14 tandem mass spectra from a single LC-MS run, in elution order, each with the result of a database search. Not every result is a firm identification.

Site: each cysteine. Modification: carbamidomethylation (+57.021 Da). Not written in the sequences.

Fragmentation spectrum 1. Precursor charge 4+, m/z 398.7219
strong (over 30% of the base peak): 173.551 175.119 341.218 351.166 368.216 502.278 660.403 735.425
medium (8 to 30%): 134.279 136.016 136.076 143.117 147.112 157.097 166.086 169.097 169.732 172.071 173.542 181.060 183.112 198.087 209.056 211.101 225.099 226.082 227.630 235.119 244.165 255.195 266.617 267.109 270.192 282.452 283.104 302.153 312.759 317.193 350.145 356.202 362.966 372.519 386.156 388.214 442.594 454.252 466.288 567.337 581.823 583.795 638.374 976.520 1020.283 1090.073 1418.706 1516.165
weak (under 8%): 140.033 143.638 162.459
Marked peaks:
175.119 y1
317.193 y3
454.252 y4
227.630 y4^2
567.337 y5
638.374 y6
735.425 y7
368.216 y7^2
581.823 y11-NH3^2
225.099 b2-H2O
226.082 b2-NH3
283.104 b3-NH3
Suggested sequence: QNGIQTSKPALHAAR
How sure: 90%

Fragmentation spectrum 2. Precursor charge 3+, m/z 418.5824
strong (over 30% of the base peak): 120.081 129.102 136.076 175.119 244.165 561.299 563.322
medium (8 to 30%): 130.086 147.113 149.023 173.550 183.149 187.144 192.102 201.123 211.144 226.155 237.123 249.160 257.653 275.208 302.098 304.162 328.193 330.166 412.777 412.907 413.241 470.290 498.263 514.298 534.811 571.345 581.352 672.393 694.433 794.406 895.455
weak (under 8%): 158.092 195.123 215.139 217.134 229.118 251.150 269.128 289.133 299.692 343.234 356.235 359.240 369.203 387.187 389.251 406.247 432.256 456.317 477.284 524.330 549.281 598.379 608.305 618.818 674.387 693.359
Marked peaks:
175.119 y1
598.379 y5
299.692 y5^2
356.235 y6^2
412.777 y7^2
470.290 y8^2
534.811 y9^2
563.322 y10^2
158.092 y1-NH3
524.330 y4-NH3
581.352 y5-NH3
694.433 y6-NH3
412.907 precursor-NH3^3
302.098 internal-GED
413.241 precursor-NH3^3 13C
Suggested sequence: KGEDILGPLRR
How sure: 99%

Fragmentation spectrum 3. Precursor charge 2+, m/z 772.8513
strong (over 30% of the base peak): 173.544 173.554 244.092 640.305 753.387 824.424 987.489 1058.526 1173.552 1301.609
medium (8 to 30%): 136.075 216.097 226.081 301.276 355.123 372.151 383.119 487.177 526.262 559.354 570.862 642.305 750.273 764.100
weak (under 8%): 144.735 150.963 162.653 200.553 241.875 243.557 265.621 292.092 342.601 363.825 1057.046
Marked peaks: no ion series assigned
Suggested sequence: unknown

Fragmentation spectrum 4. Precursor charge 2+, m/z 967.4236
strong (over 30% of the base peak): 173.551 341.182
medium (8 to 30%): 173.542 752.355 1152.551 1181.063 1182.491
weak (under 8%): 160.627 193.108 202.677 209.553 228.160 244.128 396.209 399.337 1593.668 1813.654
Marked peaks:
244.128 y2
341.182 y3
752.355 y7
1182.491 b10
1593.668 b14
Suggested sequence: QYKDMMNEAAPQDAPPQ
How sure: 60%

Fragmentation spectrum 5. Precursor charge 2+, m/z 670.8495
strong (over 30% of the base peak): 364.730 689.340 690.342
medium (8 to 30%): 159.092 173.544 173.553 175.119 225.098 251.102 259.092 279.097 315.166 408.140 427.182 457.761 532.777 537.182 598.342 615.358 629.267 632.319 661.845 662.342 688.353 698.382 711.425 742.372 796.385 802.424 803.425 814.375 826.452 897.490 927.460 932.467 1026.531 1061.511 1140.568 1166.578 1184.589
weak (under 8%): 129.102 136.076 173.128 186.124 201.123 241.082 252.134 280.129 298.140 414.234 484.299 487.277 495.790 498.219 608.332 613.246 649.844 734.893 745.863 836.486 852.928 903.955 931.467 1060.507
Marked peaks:
814.375 y7
927.460 y8
1026.531 y9
1140.568 y10
201.123 b2
315.166 b3
414.234 b4
129.102 y1-H2O
298.140 b3-NH3
173.128 a2
661.845 precursor-H2O^2
662.342 precursor-H2O^2 13C
Suggested sequence: TVNVITTACFSK
How sure: 55%

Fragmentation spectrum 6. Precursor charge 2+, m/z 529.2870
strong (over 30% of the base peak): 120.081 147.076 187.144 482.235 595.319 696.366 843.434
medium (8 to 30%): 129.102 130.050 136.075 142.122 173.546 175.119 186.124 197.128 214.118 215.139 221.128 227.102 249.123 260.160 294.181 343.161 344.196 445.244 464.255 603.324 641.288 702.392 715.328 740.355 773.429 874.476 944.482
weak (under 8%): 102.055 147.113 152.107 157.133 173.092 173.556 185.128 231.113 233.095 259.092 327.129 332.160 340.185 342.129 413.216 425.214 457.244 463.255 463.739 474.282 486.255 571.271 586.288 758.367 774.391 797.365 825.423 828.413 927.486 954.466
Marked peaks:
175.119 y1
425.214 y3
482.235 y4
595.319 y5
696.366 y6
843.434 y7
944.482 y8
215.139 b2
463.255 b4
825.423 y7-H2O
413.216 y7-H2O^2
463.739 y8-H2O^2
197.128 b2-H2O
344.196 b3-H2O
445.244 b4-H2O
187.144 a2
221.128 internal-TF-CO
231.113 internal-TF-H2O
249.123 internal-TF
120.081 immonium F
136.075 immonium Y
Suggested sequence: LTFTIGYSR
How sure: 99%
Likely also present: ESQAKDVIEEYFK, 3+, precursor 529.26. Ions: y1 147.113, y2 294.181, y3 457.244, y4 586.288, y5 715.328, b7 758.367, y6 828.413, y7 927.486

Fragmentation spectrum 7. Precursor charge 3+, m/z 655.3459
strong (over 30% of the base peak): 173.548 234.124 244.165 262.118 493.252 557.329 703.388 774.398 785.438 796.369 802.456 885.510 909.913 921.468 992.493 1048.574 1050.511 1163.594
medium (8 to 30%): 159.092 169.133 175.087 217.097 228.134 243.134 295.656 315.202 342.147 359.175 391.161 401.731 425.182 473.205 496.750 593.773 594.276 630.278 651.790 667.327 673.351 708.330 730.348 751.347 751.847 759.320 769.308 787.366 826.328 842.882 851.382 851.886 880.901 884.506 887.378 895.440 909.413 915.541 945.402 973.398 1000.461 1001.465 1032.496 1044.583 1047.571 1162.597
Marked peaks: no ion series assigned
Suggested sequence: no reliable match

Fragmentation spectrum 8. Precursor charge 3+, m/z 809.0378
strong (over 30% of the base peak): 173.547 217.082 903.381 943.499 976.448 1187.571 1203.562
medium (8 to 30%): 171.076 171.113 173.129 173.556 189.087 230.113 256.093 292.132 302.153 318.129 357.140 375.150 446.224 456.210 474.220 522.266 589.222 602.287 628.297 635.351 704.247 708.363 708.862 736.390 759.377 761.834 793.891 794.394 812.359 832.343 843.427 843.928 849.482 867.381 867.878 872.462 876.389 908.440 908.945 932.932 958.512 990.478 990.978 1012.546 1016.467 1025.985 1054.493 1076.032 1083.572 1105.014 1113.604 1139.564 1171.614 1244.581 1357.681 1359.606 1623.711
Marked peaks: no ion series assigned
Suggested sequence: no peptide assigned

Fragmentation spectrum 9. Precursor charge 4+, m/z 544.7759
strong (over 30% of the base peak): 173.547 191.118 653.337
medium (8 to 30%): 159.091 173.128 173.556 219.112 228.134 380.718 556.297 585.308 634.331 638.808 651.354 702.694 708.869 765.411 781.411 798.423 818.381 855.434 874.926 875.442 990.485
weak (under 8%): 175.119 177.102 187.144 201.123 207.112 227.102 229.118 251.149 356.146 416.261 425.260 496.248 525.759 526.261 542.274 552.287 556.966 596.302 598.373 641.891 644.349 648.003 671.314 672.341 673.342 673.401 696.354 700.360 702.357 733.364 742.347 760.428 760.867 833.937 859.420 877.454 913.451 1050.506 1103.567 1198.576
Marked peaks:
175.119 y1
425.260 y3
651.354 y5
798.423 y6
913.451 y7
1050.506 y8
525.759 y8^2
638.808 y10^2
760.867 y12^2
818.381 y13^2
874.926 y14^2
228.134 b2
634.331 y5-NH3
526.261 y8^2 13C
Suggested sequence: VQSLLDMLPEHDFPEHLR
How sure: 99%

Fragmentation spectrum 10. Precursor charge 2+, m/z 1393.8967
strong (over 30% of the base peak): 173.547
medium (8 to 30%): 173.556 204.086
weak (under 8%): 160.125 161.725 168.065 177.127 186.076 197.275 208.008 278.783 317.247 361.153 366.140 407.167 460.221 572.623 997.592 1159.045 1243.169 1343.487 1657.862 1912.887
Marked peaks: no ion series assigned
Suggested sequence: unidentified

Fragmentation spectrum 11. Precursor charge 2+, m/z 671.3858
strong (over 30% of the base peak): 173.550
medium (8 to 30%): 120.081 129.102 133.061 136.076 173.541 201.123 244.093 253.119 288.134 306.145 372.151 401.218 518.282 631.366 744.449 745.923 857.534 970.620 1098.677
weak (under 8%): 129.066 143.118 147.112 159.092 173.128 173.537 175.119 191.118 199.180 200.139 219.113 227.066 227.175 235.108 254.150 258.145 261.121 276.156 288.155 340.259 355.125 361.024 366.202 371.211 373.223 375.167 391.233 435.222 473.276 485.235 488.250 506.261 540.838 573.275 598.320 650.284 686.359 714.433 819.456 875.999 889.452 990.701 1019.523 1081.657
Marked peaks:
147.112 y1
276.156 y2
518.282 y4
631.366 y5
744.449 y6
857.534 y7
970.620 y8
1098.677 y9
244.093 b2
372.151 b3
485.235 b4
598.320 b5
129.102 y1-H2O
258.145 y2-H2O
1081.657 y9-NH3
540.838 y9-H2O^2
227.066 b2-NH3
355.125 b3-NH3
340.259 internal-ILL
Suggested sequence: DQQILLLLEEK
How sure: 99%

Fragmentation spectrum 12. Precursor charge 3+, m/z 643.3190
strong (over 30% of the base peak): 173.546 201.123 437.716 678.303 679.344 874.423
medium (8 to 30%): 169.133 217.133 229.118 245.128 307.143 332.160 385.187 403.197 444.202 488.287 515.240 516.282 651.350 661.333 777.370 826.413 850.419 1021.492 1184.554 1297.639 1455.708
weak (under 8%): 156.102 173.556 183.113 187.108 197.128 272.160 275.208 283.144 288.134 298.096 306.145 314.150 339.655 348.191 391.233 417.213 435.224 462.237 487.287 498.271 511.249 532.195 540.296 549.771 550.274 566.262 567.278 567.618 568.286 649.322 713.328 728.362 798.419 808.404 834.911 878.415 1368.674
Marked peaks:
307.143 y2
444.202 y3
515.240 y4
678.303 y5
339.655 y5^2
777.370 y6
874.423 y7
437.716 y7^2
1021.492 y8
511.249 y8^2
1184.554 y9
1297.639 y10
649.322 y10^2
1368.674 y11
1455.708 y12
728.362 y12^2
850.419 y14^2
567.278 y14^3
229.118 b2
201.123 a2
169.133 internal-PV-CO
197.128 internal-PV
217.133 internal-PF-CO
245.128 internal-PF
272.160 internal-SAI
288.134 internal-FSA-H2O
298.096 internal-HC
306.145 internal-FSA
314.150 internal-PFS-H2O
332.160 internal-PFS
348.191 internal-AIY
403.197 internal-PFSA
435.224 internal-SAIY
516.282 internal-PFSAI
532.195 internal-YAHC
568.286 internal-PVYAH
679.344 internal-PFSAIY
567.618 y14^3 13C
Suggested sequence: DIPFSAIYFPVYAHCK
How sure: 99%

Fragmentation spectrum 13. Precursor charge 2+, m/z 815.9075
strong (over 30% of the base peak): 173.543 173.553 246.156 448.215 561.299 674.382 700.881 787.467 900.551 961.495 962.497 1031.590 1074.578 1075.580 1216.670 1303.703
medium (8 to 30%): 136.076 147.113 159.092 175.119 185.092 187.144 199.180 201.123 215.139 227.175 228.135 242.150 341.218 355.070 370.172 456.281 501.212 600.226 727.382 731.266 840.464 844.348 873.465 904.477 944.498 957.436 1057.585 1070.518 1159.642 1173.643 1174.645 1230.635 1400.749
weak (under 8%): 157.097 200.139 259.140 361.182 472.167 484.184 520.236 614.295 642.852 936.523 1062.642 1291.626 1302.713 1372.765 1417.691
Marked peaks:
175.119 y1
246.156 y2
361.182 y3
448.215 y4
561.299 y5
674.382 y6
787.467 y7
900.551 y8
1031.590 y9
1159.642 y10
1216.670 y11
1303.703 y12
1400.749 y13
700.881 y13^2
472.167 b5
600.226 b6
731.266 b7
844.348 b8
957.436 b9
1070.518 b10
157.097 internal-PS-CO
185.092 internal-PS
199.180 internal-LL-CO
201.123 internal-LS
227.175 internal-LL
370.172 internal-PSGQ
501.212 internal-PSGQM
614.295 internal-PSGQML
Suggested sequence: DDPSGQMLLLLSDAR
How sure: 99%

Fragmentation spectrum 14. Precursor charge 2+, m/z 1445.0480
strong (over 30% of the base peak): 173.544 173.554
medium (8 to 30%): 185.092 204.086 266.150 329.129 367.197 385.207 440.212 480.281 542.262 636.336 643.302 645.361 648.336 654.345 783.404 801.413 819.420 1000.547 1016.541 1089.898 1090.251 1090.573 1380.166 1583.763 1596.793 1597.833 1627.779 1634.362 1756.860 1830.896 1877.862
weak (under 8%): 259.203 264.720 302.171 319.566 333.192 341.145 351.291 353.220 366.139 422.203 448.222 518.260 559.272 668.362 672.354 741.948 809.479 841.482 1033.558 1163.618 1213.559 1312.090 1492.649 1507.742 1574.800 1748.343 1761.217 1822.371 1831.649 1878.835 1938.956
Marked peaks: no ion series assigned
Suggested sequence: not identified

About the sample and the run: The sample was prepared from Mus musculus. Conditions of this sample: material: macrophage protein extract; treatment: LPS stimulation overnight; dose: 500 ng/ml LPS; extract: immunoprecipitation with biotinylated monoclonal antibody. Proteins were subjected to digestion with trypsin. The instrument was Orbitrap Fusion Lumos, and the fragmentation method was HCD.